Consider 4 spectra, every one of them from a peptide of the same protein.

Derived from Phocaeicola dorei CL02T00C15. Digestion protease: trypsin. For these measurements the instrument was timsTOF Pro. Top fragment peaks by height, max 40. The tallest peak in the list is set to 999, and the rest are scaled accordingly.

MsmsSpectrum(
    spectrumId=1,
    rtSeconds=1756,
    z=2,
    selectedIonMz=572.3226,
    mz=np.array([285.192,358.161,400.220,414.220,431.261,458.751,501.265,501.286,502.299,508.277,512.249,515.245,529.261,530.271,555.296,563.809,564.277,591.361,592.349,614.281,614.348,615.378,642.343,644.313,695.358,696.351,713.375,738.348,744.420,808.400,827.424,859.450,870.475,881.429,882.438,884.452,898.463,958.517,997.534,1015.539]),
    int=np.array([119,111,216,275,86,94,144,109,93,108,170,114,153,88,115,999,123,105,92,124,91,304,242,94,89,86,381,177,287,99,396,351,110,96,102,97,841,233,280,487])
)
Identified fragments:
285.192,b3
358.161,internal DEL
400.220,b4
414.220,b8²⁺
431.261,y4
501.265,a5
502.299,y5
508.277,y10²⁺
529.261,b5
563.809,precursor-NH3²⁺
614.348,a6
615.378,y6
642.343,b6
696.351,b7-NH3
713.375,b7
744.420,y7
827.424,b8
859.450,y8
881.429,b9-NH3
882.438,b9-NH3 13C
898.463,b9
958.517,y9
997.534,b10
1015.539,y10
Leading candidate: KGVDELANAVK, 0.99

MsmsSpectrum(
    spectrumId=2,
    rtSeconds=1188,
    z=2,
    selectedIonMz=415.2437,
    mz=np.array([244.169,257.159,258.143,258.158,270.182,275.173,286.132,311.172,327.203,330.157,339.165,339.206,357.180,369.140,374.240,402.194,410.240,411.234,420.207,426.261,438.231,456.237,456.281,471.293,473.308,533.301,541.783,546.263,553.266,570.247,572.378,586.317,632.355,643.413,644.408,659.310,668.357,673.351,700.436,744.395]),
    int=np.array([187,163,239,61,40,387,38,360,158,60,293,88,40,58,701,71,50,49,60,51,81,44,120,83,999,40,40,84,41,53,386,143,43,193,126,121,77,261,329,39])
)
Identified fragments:
257.159,y2-H2O
258.143,y2-NH3
270.182,internal AVV
275.173,y2
327.203,internal VVQ
339.165,b4-H2O
357.180,b4
374.240,y3
438.231,b5-H2O
456.281,y4-NH3
473.308,y4
572.378,y5
643.413,y6
700.436,y7
Leading candidate: EGAVVVQK, 0.99

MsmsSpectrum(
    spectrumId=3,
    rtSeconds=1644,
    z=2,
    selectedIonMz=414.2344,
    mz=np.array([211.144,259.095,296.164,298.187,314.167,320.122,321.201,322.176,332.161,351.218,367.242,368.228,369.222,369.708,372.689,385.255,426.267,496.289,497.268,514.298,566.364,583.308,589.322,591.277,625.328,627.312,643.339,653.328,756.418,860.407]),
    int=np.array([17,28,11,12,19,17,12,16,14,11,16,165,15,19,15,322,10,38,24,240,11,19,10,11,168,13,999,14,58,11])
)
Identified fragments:
211.144,internal PL
296.164,b3-H2O
314.167,b3
322.176,y5²⁺
367.242,y3-H2O
368.228,y3-NH3
369.708,y6-H2O²⁺
385.255,y3
496.289,y4-H2O
497.268,y4-NH3
514.298,y4
625.328,y5-H2O
643.339,y5
756.418,y6
Leading candidate: AIEEPLR, 0.99

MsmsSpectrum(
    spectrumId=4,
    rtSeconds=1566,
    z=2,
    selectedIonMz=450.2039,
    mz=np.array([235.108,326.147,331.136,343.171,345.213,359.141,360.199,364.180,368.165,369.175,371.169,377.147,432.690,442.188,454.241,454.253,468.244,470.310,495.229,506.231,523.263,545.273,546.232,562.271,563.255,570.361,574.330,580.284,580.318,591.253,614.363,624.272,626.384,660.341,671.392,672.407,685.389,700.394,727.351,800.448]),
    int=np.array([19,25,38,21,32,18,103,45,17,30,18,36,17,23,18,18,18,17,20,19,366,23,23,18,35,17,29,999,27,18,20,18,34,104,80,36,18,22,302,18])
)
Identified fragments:
343.171,y3-NH3
360.199,y3
364.180,y6²⁺
377.147,b4
506.231,y4-NH3
523.263,y4
563.255,y5-NH3
580.284,y5
727.351,y6
Leading candidate: GDFGYNAR, 0.99

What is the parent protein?
Chaperonin GroEL (groL, A0AA95HUB2).

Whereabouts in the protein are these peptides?
KGVDELANAVK (17-27), AIEEPLR (446-452), EGAVVVQK (461-468), GDFGYNAR (474-481).

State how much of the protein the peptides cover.
Covered: 34 of 545 residues = 6%.